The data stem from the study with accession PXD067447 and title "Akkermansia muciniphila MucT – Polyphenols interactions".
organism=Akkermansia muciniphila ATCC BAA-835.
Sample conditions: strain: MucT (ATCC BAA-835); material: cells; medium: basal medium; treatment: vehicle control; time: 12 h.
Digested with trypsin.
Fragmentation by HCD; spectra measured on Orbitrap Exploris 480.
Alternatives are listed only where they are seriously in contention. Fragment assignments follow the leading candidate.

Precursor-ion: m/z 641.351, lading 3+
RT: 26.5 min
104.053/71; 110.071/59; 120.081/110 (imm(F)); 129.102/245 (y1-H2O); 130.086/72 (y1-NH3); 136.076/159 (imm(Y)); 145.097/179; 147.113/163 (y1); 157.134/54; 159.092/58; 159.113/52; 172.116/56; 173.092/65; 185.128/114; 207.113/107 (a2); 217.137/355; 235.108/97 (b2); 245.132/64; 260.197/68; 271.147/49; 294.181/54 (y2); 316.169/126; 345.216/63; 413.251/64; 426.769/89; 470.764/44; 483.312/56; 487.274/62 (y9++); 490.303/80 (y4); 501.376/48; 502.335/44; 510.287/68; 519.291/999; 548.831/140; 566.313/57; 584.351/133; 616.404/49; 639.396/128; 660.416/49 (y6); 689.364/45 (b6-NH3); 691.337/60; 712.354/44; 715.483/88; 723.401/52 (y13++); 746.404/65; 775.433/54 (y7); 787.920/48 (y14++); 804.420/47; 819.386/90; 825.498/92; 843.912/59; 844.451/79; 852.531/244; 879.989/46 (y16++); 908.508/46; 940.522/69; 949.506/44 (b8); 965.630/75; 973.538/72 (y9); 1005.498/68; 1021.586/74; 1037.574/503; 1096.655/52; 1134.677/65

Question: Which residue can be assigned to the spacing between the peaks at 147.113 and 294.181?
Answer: Spacing 147.068 -> phenylalanine (F), residue mass 147.068.

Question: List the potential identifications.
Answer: YALEKTKDPTDGLPVFK (confident)
Likely interfering peptide: IAMIHVDKLLK [z=2] - b2 185.13, y2 260.20, b3 316.17, y4 501.38, b5 566.31, y5 616.40, y7 852.53, b8 908.51, b9 1021.59, y9 1096.66, b10 1134.68